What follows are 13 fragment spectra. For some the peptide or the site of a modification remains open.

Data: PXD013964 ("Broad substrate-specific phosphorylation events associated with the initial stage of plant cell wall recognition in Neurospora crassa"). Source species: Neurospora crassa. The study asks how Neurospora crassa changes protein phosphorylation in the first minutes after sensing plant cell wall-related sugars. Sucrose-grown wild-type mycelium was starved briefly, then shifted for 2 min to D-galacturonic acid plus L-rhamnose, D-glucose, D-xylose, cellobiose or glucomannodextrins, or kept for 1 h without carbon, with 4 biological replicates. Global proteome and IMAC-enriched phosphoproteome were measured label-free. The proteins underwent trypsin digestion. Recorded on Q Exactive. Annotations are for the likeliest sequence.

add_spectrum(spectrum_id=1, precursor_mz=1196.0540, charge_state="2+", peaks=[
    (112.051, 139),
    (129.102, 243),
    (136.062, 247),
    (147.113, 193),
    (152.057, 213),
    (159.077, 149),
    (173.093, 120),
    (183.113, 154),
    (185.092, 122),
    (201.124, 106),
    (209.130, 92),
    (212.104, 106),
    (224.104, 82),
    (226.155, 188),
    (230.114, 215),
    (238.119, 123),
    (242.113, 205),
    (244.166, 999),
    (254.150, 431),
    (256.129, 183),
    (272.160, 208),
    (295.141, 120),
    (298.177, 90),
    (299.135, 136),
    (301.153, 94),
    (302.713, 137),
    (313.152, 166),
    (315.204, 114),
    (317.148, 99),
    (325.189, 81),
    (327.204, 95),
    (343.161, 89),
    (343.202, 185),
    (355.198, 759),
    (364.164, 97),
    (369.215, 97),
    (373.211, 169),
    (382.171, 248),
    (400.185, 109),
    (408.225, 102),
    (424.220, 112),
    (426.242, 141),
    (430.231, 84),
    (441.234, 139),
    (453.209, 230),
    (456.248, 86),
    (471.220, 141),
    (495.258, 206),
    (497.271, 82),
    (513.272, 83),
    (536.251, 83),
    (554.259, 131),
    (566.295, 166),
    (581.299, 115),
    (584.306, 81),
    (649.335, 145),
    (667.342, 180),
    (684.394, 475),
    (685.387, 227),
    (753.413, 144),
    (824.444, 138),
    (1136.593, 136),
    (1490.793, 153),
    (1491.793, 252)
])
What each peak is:
| m/z | ion |
|---|---|
| 147.113 | y1 +K |
| 244.166 | y2 +P |
| 373.211 | y3 +E |
| 684.394 | y6 +PTL |
| 201.124 | b2 +LS |
| 272.160 | b3 +A |
| 343.202 | b4 +A |
| 430.231 | b5 +S |
| 129.102 | y1-H2O |
| 226.155 | y2-H2O |
| 355.198 | y3-H2O |
| 753.413 | y7-H3PO4 |
| 183.113 | b2-H2O |
| 254.150 | b3-H2O |
| 325.189 | b4-H2O |
| 513.272 | b6-H2O |
| 584.306 | b7-H2O |
| 315.204 | a4 |
| 212.104 | internal SAA-H2O |
| 230.114 | internal SAA |
| 238.119 | internal PSA-H2O |
| 256.129 | internal PSA |
| 317.148 | internal SAAS |
| 441.234 | internal PTLE |
Assignment: LSAASTATPSAVAS(+79.97)ATAS(+79.97)PTLEPK via the M+2 peak (0.40); LSAASTAT(+79.97)PSAVASATAS(+79.97)PTLEPK via the M+2 peak (0.30); LSAASTATPS(+79.97)AVASATAS(+79.97)PTLEPK via the M+2 peak (0.10); LSAASTATPSAVASAT(+79.97)AS(+79.97)PTLEPK via the M+2 peak (0.05); something else (0.15)
Species: Neurospora crassa

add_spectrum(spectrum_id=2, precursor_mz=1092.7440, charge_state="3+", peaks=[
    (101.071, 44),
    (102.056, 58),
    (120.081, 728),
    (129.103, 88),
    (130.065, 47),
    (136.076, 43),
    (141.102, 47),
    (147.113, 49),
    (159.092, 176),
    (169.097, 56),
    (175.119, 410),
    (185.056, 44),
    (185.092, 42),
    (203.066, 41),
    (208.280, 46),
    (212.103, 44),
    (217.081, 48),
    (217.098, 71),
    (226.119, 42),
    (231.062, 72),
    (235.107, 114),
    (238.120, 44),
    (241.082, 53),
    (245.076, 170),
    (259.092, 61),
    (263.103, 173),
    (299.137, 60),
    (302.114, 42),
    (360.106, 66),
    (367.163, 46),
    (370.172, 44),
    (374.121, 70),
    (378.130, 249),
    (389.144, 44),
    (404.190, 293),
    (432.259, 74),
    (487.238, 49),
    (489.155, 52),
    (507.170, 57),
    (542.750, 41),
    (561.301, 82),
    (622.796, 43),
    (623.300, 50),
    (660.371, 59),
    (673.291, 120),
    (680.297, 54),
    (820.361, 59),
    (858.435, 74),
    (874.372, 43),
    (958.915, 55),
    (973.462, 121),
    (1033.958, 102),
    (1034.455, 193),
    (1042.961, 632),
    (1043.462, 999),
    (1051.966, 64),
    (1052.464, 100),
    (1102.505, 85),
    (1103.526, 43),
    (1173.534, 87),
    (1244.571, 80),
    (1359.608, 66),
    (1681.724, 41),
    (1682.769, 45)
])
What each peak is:
| m/z | ion |
|---|---|
| 147.113 | y1 +K |
| 432.259 | y3 +RE |
| 561.301 | y4 +E |
| 660.371 | y5 +V |
| 263.103 | b2 +FD |
| 378.130 | b3 +D |
| 507.170 | b4 +E |
| 129.103 | y1-H2O |
| 858.435 | y7-H3PO4 |
| 973.462 | y8-H3PO4 |
| 487.238 | y8-H3PO4^2 |
| 1102.505 | y9-H3PO4 |
| 1173.534 | y10-H3PO4 |
| 1244.571 | y11-H3PO4 |
| 622.796 | y11-H3PO4^2 |
| 1359.608 | y12-H3PO4 |
| 680.297 | y12-H3PO4^2 |
| 874.372 | y15-H3PO4^2 |
| 489.155 | b4-H2O |
| 235.107 | a2 |
| 360.106 | internal DDE |
| 374.121 | internal DEE |
| 389.144 | internal DSW |
| 102.056 | immonium E |
| 120.081 | immonium F |
| 159.092 | immonium W |
| 623.300 | y11-H3PO4^2+i |
Assignment: FDDEEGNES(+79.97)DVLDSWDAAEDS(+79.97)EVEREK via the M+1 peak (0.75); FDDEEGNESDVLDS(+79.97)WDAAEDS(+79.97)EVEREK via the M+1 peak (0.20)
Species: Neurospora crassa

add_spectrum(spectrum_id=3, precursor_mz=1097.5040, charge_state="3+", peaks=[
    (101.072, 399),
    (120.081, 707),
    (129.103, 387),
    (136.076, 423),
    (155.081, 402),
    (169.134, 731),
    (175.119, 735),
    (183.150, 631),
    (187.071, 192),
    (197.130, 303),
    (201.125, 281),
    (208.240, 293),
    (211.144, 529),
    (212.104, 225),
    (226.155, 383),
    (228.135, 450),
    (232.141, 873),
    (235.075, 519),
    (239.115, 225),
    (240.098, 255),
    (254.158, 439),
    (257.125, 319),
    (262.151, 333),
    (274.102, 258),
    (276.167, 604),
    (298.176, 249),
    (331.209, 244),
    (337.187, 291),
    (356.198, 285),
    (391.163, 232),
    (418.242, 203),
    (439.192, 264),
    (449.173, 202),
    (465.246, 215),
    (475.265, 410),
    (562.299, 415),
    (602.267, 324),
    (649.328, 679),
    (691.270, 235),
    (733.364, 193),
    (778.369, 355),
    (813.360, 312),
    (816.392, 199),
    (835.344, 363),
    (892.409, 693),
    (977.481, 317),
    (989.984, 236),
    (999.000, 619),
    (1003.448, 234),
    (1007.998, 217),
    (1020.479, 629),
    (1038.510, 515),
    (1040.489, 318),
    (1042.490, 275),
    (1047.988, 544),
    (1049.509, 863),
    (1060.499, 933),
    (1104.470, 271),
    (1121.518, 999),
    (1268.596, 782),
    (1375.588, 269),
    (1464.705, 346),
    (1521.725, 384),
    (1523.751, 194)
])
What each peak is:
| m/z | ion |
|---|---|
| 175.119 | y1 +R |
| 232.141 | y2 +G |
| 331.209 | y3 +V |
| 418.242 | y4 +S |
| 475.265 | y5 +G |
| 562.299 | y6 +S |
| 649.328 | y7 +S |
| 778.369 | y8 +E |
| 892.409 | y9 +N |
| 1020.479 | y10 +Q |
| 1121.518 | y11 +T |
| 1268.596 | y12 +F |
| 1464.705 | y14 +PV |
| 1521.725 | y15 +G |
| 187.071 | b2 +AD |
| 274.102 | b3 +S |
| 1003.448 | y10-NH3 |
| 816.392 | y16-H2O^2 |
| 691.270 | b7-H3PO4 |
| 1104.470 | b11-H3PO4 |
| 298.176 | internal SPI |
| 101.072 | immonium Q |
| 120.081 | immonium F |
| 136.076 | immonium Y |
Assignment: ADSYQGS(+79.97)PTQSPIVQQGPVFTQNESSGSVGR via the M+2 peak (0.70); ADSYQGSPTQS(+79.97)PIVQQGPVFTQNESSGSVGR via the M+2 peak (0.20)
Species: Neurospora crassa

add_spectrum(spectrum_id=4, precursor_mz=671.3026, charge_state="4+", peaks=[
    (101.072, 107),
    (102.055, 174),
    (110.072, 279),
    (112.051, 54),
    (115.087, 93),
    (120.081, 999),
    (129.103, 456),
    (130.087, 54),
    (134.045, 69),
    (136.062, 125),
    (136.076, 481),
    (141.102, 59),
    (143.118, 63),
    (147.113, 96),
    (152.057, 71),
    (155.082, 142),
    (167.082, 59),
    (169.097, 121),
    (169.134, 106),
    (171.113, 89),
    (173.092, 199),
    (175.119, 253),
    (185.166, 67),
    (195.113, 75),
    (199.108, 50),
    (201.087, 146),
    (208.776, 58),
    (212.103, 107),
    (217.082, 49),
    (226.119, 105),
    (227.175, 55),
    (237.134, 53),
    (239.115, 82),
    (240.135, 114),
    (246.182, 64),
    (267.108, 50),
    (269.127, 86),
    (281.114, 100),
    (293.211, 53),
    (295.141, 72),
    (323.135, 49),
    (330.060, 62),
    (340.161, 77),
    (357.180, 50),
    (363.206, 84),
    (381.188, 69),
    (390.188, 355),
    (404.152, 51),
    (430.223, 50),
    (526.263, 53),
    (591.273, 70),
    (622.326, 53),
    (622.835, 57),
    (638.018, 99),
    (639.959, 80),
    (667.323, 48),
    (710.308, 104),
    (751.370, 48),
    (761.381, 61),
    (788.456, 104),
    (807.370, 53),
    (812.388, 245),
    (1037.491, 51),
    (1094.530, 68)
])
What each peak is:
| m/z | ion |
|---|---|
| 175.119 | y1 +R |
| 812.388 | y7 |
| 1037.491 | y9 +PQ |
| 1094.530 | y10 +G |
| 239.115 | b2 +HT |
| 526.263 | b5 +SLS |
| 807.370 | b23^3 |
| 710.308 | b7-H3PO4 |
| 269.127 | internal PNG |
| 340.161 | internal PNGA |
| 101.072 | immonium Q |
| 110.072 | immonium H |
| 120.081 | immonium F |
Assignment: HTSLSDS(+79.97)PPVPNGAFGPQPGHQMSR via the M+1 peak (0.50); something else (0.50)

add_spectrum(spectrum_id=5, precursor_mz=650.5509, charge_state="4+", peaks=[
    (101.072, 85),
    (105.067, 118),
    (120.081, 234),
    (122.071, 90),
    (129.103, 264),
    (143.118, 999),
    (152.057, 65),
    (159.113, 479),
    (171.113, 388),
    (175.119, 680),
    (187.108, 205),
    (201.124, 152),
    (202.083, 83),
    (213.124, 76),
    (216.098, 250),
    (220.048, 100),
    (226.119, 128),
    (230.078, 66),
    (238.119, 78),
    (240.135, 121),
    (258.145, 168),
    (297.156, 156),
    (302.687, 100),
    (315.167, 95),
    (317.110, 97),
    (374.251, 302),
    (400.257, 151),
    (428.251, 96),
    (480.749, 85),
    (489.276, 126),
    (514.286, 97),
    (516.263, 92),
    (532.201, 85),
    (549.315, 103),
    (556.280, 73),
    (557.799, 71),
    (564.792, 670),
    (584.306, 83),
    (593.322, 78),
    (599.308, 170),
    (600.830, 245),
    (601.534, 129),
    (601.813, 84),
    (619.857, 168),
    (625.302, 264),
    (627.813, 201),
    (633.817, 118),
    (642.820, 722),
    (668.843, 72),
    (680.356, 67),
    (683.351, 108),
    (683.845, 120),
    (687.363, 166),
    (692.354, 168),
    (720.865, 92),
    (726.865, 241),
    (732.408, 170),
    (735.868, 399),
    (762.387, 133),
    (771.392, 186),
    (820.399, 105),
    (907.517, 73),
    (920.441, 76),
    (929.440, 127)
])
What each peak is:
| m/z | ion |
|---|---|
| 175.119 | y1 +R |
| 374.251 | y3 +AK |
| 489.276 | y4 +D |
| 297.156 | y7^3 +ERD |
| 480.749 | y8^2 +A |
| 516.263 | y9^2 +A |
| 564.792 | y10^2 +P |
| 171.113 | b2 +GL |
| 258.145 | b3 +S |
| 315.167 | b4 +G |
| 428.251 | b5 +L |
| 556.280 | y10-NH3^2 |
| 599.308 | y11-H3PO4^2 |
| 642.820 | y12-H3PO4^2 |
| 692.354 | y13-H3PO4^2 |
| 735.868 | y14-H3PO4^2 |
| 771.392 | y15-H3PO4^2 |
| 929.440 | y18-H3PO4^2 |
| 240.135 | b3-H2O |
| 143.118 | a2 |
| 400.257 | a5 |
| 159.113 | internal SV-CO |
| 187.108 | internal SV |
| 201.124 | internal LS |
| 202.083 | internal SN |
| 216.098 | internal SQ |
| 230.078 | internal ND |
| 317.110 | internal SND |
| 101.072 | immonium Q |
Assignment: GLSGLSQSNDASVSS(+79.97)PAAERDDAKR via the M+1 peak (0.95)
Mods: phosphorylation on S15
Species: Neurospora crassa

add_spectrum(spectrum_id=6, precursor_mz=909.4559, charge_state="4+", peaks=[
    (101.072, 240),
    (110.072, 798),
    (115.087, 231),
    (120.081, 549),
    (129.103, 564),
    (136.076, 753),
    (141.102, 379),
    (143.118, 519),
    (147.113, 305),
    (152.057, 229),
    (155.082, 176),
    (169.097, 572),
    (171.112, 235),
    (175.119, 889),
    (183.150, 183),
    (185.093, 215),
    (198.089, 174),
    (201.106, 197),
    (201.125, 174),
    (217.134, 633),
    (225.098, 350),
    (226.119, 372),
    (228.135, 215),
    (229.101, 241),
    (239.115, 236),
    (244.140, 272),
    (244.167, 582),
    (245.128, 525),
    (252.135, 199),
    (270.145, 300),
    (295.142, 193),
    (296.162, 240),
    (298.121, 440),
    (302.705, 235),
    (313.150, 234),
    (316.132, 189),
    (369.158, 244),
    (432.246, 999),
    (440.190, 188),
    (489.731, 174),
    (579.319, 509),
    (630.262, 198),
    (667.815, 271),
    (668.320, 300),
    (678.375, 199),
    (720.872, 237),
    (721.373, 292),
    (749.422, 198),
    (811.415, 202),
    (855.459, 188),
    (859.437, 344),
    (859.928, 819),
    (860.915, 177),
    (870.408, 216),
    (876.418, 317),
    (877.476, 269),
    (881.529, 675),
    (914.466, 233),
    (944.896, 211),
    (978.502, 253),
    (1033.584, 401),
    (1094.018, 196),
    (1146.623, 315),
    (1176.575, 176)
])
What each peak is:
| m/z | ion |
|---|---|
| 147.113 | y1 +K |
| 432.246 | y4 +PST |
| 579.319 | y5 +F |
| 678.375 | y6 +V |
| 749.422 | y7 +A |
| 877.476 | y9 +GA |
| 1146.623 | y12 +PAT |
| 244.140 | b2 +SR |
| 129.103 | y1-H2O |
| 1033.584 | b10-H3PO4 |
| 860.915 | b16-H2O^2 |
| 252.135 | internal PAT-H2O |
| 270.145 | internal PAT |
| 295.142 | internal PQS-H2O |
| 296.162 | internal PPT |
| 298.121 | internal PMS-H2O |
| 313.150 | internal PQS |
| 316.132 | internal PMS |
| 101.072 | immonium Q |
| 120.081 | immonium F |
| 136.076 | immonium Y |
Assignment: SRPAPITIS(+79.97)QPPTPQSSLYPMSAPATGAAVFPSTK via the M+1 peak (0.45); SRPAPIT(+79.97)ISQPPTPQSSLYPMSAPATGAAVFPSTK via the M+1 peak (0.25); S(+79.97)RPAPITISQPPTPQSSLYPMSAPATGAAVFPSTK via the M+1 peak (0.10); SRPAPITISQPPT(+79.97)PQSSLYPMSAPATGAAVFPSTK via the M+1 peak (0.05); something else (0.15)
Species: Neurospora crassa

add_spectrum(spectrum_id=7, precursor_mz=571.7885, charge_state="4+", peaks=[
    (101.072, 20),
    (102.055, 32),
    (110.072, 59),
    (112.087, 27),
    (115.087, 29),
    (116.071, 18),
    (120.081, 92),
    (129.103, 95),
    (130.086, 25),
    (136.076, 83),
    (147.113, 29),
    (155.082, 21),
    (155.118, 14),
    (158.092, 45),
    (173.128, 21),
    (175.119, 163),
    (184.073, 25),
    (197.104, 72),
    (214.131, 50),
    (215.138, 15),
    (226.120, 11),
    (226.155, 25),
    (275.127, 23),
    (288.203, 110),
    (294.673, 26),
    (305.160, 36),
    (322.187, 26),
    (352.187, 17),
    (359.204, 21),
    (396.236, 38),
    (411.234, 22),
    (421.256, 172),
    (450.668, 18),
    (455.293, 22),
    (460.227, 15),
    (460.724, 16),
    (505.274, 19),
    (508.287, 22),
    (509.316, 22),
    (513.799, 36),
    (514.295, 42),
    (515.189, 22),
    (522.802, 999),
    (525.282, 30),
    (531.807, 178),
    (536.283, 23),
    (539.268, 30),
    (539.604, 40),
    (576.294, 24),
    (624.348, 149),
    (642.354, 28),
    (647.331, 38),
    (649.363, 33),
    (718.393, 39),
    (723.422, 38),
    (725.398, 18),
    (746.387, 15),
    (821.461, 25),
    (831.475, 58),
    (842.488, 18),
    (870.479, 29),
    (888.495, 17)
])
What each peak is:
| m/z | ion |
|---|---|
| 175.119 | y1 +R |
| 359.204 | y3 +PS |
| 460.227 | y8^2 |
| 294.673 | b5^2 |
| 158.092 | y1-NH3 |
| 525.282 | y5-H3PO4 |
| 821.461 | y8-H3PO4 |
| 411.234 | y8-H3PO4^2 |
| 101.072 | immonium Q |
| 102.055 | immonium E |
| 112.087 | immonium R-NH3 |
| 120.081 | immonium F |
| 136.076 | immonium Y |
| 460.724 | y8^2+i |
Assignment: KFQALEAEGAYGVPKAPS(+79.97)PSR via the M+1 peak (0.45); something else (0.55)

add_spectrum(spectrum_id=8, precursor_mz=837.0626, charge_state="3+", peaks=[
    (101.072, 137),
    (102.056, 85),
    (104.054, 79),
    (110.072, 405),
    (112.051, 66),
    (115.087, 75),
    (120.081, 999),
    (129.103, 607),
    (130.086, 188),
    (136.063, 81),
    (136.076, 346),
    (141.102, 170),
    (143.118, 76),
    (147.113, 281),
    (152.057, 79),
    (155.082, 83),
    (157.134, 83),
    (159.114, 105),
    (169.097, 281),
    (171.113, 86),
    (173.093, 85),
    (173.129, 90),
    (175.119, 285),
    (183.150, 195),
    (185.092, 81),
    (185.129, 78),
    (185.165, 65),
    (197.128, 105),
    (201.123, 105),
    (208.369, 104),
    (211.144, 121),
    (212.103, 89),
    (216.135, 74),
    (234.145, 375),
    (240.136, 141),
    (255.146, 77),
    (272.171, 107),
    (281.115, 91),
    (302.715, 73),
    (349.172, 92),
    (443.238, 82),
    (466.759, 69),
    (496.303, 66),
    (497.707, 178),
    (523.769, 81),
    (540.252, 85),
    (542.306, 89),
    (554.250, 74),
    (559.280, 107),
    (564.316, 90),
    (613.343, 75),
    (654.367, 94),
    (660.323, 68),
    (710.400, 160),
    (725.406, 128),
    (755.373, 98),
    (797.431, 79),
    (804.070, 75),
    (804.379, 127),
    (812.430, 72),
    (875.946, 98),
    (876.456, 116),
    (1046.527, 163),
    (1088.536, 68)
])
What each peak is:
| m/z | ion |
|---|---|
| 147.113 | y1 +K |
| 234.145 | y2 +S |
| 349.172 | y3 +D |
| 804.379 | b14^2 |
| 129.103 | y1-H2O |
| 130.086 | y1-NH3 |
| 216.135 | y2-H2O |
| 466.759 | b9-H3PO4^2 |
| 755.373 | b14-H3PO4^2 |
| 875.946 | b16-H3PO4^2 |
| 1088.536 | b19-H3PO4^2 |
| 101.072 | a2 |
| 102.056 | immonium E |
| 120.081 | immonium F |
| 136.076 | immonium Y |
Assignment: GAIPRPRS(+79.97)DTFEEALQYFDSK via the M+2 peak (0.80); GAIPRPRSDT(+79.97)FEEALQYFDSK via the M+2 peak (0.10)
Species: Neurospora crassa

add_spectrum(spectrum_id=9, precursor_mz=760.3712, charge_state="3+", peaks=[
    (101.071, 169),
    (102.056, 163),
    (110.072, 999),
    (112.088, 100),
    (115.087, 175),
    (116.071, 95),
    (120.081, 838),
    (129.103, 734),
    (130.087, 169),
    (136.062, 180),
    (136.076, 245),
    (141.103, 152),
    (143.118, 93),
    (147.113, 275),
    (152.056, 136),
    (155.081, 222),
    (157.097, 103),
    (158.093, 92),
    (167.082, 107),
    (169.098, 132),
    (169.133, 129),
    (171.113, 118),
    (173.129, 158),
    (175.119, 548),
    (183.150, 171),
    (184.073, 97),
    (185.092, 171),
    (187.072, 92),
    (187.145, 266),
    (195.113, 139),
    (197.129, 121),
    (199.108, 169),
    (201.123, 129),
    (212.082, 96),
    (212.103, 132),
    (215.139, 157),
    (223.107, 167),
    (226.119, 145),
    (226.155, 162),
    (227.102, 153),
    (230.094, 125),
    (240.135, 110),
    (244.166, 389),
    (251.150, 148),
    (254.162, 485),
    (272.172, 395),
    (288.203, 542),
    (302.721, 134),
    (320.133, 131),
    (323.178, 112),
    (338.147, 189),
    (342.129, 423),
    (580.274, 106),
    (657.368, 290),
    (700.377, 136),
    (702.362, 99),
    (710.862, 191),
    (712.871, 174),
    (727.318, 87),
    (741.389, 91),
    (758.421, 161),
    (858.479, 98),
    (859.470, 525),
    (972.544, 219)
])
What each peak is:
| m/z | ion |
|---|---|
| 175.119 | y1 +R |
| 657.368 | y6 |
| 758.421 | y7 +T |
| 859.470 | y8 +T |
| 972.544 | y9 +L |
| 254.162 | b2 +RP |
| 700.377 | b6 |
| 158.093 | y1-NH3 |
| 741.389 | y7-NH3 |
| 323.178 | b3-H2O |
| 101.071 | immonium Q |
| 110.072 | immonium H |
| 112.088 | immonium R-NH3 |
Assignment: RPSM(+15.99)LVSQSS(+79.97)HLTTPQVASR via the M+1 peak (0.30); RPSM(+15.99)LVSQS(+79.97)SHLTTPQVASR via the M+1 peak (0.25); RPSM(+15.99)LVS(+79.97)QSSHLTTPQVASR via the M+1 peak (0.20); something else (0.25)

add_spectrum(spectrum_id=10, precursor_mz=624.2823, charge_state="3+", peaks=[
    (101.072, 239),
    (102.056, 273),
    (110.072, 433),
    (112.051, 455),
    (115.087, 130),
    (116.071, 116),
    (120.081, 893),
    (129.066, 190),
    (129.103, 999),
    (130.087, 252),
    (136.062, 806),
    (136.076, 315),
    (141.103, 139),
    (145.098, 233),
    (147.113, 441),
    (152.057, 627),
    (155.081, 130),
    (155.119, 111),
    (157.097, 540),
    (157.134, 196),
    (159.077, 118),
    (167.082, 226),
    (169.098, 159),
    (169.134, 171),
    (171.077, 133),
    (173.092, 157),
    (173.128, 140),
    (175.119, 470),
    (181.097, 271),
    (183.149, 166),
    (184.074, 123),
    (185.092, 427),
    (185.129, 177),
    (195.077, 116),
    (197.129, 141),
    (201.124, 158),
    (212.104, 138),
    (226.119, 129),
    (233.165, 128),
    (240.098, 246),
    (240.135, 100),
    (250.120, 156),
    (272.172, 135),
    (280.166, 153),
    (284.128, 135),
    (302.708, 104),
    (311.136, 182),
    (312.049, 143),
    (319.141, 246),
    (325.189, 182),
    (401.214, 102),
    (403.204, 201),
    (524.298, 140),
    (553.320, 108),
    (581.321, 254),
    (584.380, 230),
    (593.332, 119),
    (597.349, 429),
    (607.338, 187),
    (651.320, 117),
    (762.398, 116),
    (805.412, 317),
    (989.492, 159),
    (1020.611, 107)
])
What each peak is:
| m/z | ion |
|---|---|
| 147.113 | y1 +K |
| 593.332 | y5 |
| 805.412 | y7 +PD |
| 403.204 | y7^2 |
| 989.492 | y9 +PS |
| 129.103 | y1-H2O |
| 130.087 | y1-NH3 |
| 240.098 | b2-H2O |
| 311.136 | b3-H2O |
| 102.056 | a1 |
| 101.072 | immonium Q |
| 120.081 | immonium F |
Assignment: EQASS(+79.97)PTVPSPDAFLDK via the M+2 peak (0.35); EQASSPT(+79.97)VPSPDAFLDK via the M+2 peak (0.15); EQAS(+79.97)SPTVPSPDAFLDK via the M+2 peak (0.10); something else (0.40)

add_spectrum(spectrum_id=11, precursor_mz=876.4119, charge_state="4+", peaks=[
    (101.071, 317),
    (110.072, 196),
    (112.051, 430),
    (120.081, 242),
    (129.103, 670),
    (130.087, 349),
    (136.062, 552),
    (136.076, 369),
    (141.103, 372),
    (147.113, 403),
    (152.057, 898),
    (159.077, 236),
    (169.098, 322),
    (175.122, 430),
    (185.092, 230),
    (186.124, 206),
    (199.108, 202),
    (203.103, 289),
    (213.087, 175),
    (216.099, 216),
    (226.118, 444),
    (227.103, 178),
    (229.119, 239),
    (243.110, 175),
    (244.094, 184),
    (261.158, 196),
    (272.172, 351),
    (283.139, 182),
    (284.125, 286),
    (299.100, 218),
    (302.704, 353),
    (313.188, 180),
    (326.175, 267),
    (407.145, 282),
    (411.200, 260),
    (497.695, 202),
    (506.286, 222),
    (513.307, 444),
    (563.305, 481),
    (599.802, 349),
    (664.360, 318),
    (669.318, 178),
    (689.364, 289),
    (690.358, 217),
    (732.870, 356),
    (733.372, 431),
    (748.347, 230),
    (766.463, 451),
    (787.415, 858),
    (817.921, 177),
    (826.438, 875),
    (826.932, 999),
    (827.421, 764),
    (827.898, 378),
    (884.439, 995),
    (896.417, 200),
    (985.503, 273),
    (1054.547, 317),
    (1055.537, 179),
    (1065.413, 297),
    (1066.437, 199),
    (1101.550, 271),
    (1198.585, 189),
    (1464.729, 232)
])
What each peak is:
| m/z | ion |
|---|---|
| 147.113 | y1 +K |
| 261.158 | y2 +N |
| 1101.550 | y10 |
| 1198.585 | y11 +P |
| 599.802 | y11^2 |
| 229.119 | b2 +ID |
| 896.417 | b9 |
| 129.103 | y1-H2O |
| 130.087 | y1-NH3 |
| 101.071 | immonium Q |
Assignment: IDAPDAQNAPLDQS(+79.97)QLTGESATPPAATEEIENK via the M+1 peak (0.20); IDAPDAQNAPLDQSQLTGESAT(+79.97)PPAATEEIENK via the M+1 peak (0.15); IDAPDAQNAPLDQSQLTGES(+79.97)ATPPAATEEIENK via the M+1 peak (0.10); IDAPDAQNAPLDQSQLT(+79.97)GESATPPAATEEIENK via the M+1 peak (0.10); something else (0.45)

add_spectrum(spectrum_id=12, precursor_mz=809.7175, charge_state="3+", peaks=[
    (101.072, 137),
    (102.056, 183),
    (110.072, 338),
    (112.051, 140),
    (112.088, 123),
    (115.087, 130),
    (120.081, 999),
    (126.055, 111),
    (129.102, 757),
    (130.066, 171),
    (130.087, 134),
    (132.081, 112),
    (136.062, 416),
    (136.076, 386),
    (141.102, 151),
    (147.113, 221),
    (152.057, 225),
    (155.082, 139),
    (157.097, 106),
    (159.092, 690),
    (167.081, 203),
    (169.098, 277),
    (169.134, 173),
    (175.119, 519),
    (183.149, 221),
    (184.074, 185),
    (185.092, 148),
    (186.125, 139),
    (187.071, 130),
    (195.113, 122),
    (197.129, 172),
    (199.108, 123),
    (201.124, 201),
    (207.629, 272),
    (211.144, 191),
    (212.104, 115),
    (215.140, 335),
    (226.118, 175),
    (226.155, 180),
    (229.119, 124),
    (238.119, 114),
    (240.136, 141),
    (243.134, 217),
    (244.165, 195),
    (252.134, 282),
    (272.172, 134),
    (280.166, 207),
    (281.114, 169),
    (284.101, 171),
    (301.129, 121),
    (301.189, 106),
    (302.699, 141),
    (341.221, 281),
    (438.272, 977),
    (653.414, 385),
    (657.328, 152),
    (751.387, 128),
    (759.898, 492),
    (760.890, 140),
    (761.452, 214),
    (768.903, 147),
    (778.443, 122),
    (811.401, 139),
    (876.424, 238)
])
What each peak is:
| m/z | ion |
|---|---|
| 147.113 | y1 +K |
| 244.165 | y2 +P |
| 341.221 | y3 +P |
| 438.272 | y4 +P |
| 876.424 | y8 |
| 243.134 | b2 +LE |
| 129.102 | y1-H2O |
| 130.087 | y1-NH3 |
| 226.155 | y2-H2O |
| 778.443 | y8-H3PO4 |
| 657.328 | b6-H2O |
| 215.140 | a2 |
| 102.056 | immonium E |
| 120.081 | immonium F |
| 159.092 | immonium W |
Assignment: LEGFDIDSSSVWNVGSIT(+79.97)PPPK via the M+2 peak (0.55); LEGFDIDSSSVWNVGS(+79.97)ITPPPK via the M+2 peak (0.35)
Species: Neurospora crassa

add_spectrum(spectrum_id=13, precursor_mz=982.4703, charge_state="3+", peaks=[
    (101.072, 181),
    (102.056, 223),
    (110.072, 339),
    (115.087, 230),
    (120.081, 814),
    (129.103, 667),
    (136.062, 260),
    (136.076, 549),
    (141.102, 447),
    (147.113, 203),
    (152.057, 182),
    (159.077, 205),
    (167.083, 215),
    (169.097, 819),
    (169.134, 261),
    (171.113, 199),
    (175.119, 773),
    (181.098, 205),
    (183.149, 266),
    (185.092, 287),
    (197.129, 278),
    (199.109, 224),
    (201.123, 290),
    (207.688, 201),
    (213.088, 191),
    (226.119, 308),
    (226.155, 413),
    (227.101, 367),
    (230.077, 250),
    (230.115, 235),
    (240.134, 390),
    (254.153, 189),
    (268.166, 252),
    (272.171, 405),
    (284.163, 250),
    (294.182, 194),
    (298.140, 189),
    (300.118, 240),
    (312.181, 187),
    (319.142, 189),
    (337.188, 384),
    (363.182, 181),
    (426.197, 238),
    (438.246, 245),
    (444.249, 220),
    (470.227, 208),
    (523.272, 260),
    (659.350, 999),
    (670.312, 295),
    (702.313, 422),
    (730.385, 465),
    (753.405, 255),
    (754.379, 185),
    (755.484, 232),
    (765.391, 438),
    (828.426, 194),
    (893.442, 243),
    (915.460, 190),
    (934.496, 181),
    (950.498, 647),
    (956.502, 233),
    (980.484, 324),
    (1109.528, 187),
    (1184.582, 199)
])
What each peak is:
| m/z | ion |
|---|---|
| 175.119 | y1 +R |
| 659.350 | y7 |
| 730.385 | y8 +A |
| 893.442 | y9 +Y |
| 980.484 | y10 +S |
| 1109.528 | y11 +E |
| 171.113 | b2 +LG |
| 254.153 | b3-H2O |
| 470.227 | b5-H3PO4 |
| 226.119 | internal APG |
| 230.115 | internal AGT |
| 284.163 | internal PVS |
| 294.182 | internal PPV |
| 102.056 | immonium E |
| 136.076 | immonium Y |
Assignment: LGTDT(+79.97)PPVRPVSAYSLTESYAPGAGTTR via the M+1 peak (0.60); LGT(+79.97)DTPPVRPVSAYSLTESYAPGAGTTR via the M+1 peak (0.10); LGTDTPPVRPVS(+79.97)AYSLTESYAPGAGTTR via the M+1 peak (0.10); something else (0.20)